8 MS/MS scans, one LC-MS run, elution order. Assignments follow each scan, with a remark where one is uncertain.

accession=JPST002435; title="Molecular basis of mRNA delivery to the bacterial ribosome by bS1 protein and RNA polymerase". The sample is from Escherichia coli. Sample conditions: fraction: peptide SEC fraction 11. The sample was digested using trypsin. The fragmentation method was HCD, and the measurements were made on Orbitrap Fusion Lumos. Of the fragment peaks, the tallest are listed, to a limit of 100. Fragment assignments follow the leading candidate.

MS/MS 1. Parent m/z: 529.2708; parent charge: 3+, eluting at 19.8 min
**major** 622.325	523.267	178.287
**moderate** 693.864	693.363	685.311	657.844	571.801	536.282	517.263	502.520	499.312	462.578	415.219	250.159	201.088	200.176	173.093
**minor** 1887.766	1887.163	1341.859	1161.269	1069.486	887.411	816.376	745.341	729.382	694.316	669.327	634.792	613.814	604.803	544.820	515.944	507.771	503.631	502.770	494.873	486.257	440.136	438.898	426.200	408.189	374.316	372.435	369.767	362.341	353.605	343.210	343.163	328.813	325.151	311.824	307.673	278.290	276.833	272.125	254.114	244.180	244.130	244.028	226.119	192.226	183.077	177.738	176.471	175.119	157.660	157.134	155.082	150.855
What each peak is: 523.267 precursor-H2O^3, 622.325 y11^2, 693.864 y13^2 iso1, 693.363 y13^2, 571.801 y10^2, 657.844 y12^2, 536.282 y9^2, 250.159 y4^2, 173.093 a2, 499.312 y4, 201.088 b2, 462.578 y13^3, 307.673 y5^2, 254.114 b3-H2O, 426.200 b5-H2O, 272.125 b3, 438.898 y12^3, 183.077 b2-H2O, 486.257 y14^3, 507.771 y8^2, 613.814 y11-NH3^2, 325.151 b4-H2O, 1069.486 b11-H2O, 343.163 b4, 175.119 y1, 244.130 a3
Putative peptide: EAAATAGE(me)KEDAPRR 40% / EAAATAGEKE(me)DAPRR 40% / EAAATAGEK(me)EDAPRR 10%

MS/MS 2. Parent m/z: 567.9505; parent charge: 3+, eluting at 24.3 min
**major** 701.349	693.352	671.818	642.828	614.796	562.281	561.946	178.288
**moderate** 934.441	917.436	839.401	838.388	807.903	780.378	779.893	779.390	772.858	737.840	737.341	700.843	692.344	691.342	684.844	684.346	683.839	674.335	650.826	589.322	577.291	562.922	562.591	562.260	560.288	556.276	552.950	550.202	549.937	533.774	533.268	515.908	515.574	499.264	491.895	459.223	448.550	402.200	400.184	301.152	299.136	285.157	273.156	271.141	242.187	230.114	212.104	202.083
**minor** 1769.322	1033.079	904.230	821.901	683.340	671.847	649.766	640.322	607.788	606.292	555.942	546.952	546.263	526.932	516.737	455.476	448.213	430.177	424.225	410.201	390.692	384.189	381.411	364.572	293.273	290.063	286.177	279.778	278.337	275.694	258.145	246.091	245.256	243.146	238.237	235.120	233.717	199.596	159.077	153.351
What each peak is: 562.281 precursor-H2O^3 iso1, 561.946 precursor-H2O^3, 701.349 y12^2, 273.156 a4, 692.344 y12-H2O^2, 299.136 y5-NH3^2, 650.826 y11^2, 301.152 b4, 202.083 b3, 499.264 y4, 807.903 y15^2, 779.893 y14^2 iso1, 779.390 y14^2, 577.291 y10^2, 691.342 b8, 402.200 b5, 424.225 b9^2, 384.189 b5-H2O, 258.145 y2-NH3
Putative peptide: SGGVTFAARP(ox)QDHSQK 30% / something unlisted 70%

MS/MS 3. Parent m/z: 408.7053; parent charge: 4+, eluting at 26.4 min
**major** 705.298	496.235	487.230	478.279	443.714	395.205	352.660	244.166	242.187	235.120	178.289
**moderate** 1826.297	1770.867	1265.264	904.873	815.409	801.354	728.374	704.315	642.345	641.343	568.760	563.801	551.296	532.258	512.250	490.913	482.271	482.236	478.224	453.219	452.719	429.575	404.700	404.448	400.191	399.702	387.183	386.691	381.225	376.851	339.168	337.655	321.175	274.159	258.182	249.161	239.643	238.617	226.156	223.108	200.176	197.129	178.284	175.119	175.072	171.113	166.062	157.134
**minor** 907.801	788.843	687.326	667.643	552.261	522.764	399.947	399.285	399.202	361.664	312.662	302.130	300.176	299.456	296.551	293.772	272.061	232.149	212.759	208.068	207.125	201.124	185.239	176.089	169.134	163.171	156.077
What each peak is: 478.279 y4, 244.166 y2, 352.660 b7-H2O^2, 235.120 int. PH, 705.298 b7-NH3, 443.714 b9-H2O^2, 487.230 b10-H2O^2, 496.235 b10^2, 404.700 precursor-NH3^4 iso1, 404.448 precursor-NH3^4, 239.643 y4^2, 452.719 b9^2, 381.225 y3, 226.156 y2-H2O, 641.343 y5, 321.175 y5^2, 704.315 b7-H2O, 728.374 y6, 339.168 b3-H2O, 568.760 b11-H2O^2, 238.617 b4-H2O^2, 171.113 int. GL, 312.662 y5-NH3^2, 207.125 int. PH-CO, 399.202 y7^2, 361.664 b7^2
Putative peptide: QEVHGNGLS(-h2o)SYPHPK 80% / QE(-h2o)VHGNGLSSYPHPK 10% / something unlisted 10%

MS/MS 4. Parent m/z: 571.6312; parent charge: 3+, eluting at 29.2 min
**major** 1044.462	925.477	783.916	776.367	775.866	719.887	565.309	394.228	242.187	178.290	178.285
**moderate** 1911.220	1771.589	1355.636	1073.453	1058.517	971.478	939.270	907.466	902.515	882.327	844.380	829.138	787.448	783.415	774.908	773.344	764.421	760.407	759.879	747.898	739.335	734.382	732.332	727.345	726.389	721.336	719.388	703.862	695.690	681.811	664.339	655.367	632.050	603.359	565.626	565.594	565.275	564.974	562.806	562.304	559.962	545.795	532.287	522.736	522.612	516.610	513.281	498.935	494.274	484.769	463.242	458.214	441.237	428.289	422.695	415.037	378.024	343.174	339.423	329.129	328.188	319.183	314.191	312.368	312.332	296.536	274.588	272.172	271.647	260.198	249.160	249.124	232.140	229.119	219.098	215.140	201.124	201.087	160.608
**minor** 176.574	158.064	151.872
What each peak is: 783.916 b15^2 iso1, 565.626 precursor-H2O^3, 783.415 b15^2, 1058.517 y11, 319.183 b5-H2O^2, 719.388 b13^2, 747.898 b14^2, 441.237 b3, 201.087 y2-H2O, 655.367 b5, 774.908 b15-NH3^2, 971.478 y10, 219.098 y2, 532.287 b10-H2O^2, 328.188 b5^2, 271.647 b4^2
Putative peptide: RFHTLSGGKPQVEGAE 85% / something unlisted 15%
Molecular formula: C74H117N23O24
Calculated monoisotopic mass: 1711.8642 Da
Cleavages seen: 7 of 15

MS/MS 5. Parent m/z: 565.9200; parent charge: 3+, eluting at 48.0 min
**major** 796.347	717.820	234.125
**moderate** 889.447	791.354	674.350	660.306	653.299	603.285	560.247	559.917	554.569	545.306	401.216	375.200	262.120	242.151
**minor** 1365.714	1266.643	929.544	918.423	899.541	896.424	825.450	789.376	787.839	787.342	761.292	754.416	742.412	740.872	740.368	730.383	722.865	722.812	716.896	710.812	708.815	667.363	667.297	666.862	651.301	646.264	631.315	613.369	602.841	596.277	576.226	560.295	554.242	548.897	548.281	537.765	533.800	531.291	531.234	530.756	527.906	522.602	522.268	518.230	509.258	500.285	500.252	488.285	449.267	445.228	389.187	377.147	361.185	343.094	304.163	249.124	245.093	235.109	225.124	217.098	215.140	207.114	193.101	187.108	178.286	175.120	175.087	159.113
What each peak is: none made
Putative peptide: not identified

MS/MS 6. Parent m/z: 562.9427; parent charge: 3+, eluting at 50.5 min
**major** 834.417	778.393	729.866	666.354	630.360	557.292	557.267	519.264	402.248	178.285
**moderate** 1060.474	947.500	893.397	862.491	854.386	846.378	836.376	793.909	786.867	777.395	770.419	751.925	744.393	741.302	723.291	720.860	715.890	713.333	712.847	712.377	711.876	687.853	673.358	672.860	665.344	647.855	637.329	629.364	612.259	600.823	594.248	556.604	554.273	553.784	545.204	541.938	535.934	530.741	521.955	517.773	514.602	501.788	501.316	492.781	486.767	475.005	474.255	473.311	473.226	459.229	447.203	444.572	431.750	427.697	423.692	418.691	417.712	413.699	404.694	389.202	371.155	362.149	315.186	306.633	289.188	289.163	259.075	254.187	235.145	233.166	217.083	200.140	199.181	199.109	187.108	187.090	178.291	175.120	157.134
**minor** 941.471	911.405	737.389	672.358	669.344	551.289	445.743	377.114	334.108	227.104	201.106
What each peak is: 778.393 y12^2, 519.264 y12^3, 729.866 y11^2, 557.267 precursor-NH3^3, 665.344 y10^2, 175.120 y1, 600.823 y9^2, 486.767 y7^2, 720.860 y11-H2O^2, 201.106 a2, 551.289 y8^2
Putative peptide: MPEEVEELE(me)QQRR 40% / MPEEVEE(me)LEQQRR 20% / MPEEVEELEQQR(me)R 20% / something unlisted 20%

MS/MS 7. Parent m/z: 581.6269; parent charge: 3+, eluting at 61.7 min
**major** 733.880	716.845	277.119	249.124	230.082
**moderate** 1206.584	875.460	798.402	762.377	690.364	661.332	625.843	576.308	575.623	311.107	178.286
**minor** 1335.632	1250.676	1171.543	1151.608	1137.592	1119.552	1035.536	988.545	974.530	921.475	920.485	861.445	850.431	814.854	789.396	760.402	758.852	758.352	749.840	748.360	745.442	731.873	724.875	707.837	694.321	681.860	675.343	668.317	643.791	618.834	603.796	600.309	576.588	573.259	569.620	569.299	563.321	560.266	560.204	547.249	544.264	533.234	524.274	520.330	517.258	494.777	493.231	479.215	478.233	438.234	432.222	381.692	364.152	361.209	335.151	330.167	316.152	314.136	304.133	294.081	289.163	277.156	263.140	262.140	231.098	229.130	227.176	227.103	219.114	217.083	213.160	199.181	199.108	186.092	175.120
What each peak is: 733.880 y13^2, 249.124 a2, 277.119 b2, 575.623 precursor-H2O^3, 798.402 y14^2, 875.460 y8, 690.364 y12^2, 762.377 y7, 625.843 y11^2, 576.308 y10^2, 789.396 y14-H2O^2, 547.249 y5, 988.545 y9, 1151.608 y10, 316.152 int. SEV, 432.222 y4, 217.083 int. ES, 438.234 y8^2, 479.215 int. SEVY, 494.777 y9^2, 724.875 y13-H2O^2, 199.181 int. IL-CO, 364.152 b3, 227.176 int. IL, 381.692 y7^2, 675.343 y6, 175.120 y1, 263.140 int. VY, 1250.676 y11, 277.156 int. YI, 289.163 y3
Putative peptide: FESEVYILSKDE(me)GGR 85% / something unlisted 15%
Molecular formula: C77H119N19O27
Calculated monoisotopic mass: 1741.8523 Da
Cleavages seen: 13 of 14

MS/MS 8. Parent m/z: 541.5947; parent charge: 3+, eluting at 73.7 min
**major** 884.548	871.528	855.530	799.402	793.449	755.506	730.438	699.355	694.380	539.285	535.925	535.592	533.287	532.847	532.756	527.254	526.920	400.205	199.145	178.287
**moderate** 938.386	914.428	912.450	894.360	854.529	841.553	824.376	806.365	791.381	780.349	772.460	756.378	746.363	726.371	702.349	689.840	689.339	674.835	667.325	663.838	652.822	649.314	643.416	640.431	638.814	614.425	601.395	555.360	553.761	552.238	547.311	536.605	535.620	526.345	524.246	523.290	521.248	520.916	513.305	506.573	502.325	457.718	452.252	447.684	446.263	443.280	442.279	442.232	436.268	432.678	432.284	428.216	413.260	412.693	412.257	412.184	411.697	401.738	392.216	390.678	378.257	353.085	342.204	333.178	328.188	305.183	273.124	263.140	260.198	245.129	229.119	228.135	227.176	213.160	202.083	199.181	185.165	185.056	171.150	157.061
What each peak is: 400.205 y7^2, 799.402 y7, 539.285 y5, 535.925 precursor-NH3^3, 535.592 precursor-H2O^3, 702.349 y6, 392.216 y4, 202.083 b2, 824.376 b8, 806.365 b8-H2O, 938.386 y8, 185.056 b2-NH3, 305.183 y3
Putative peptide: SNTGLVIDPYFSGTK plus an aluminium ion in place of three protons (+23.958 Da), site not determined 90%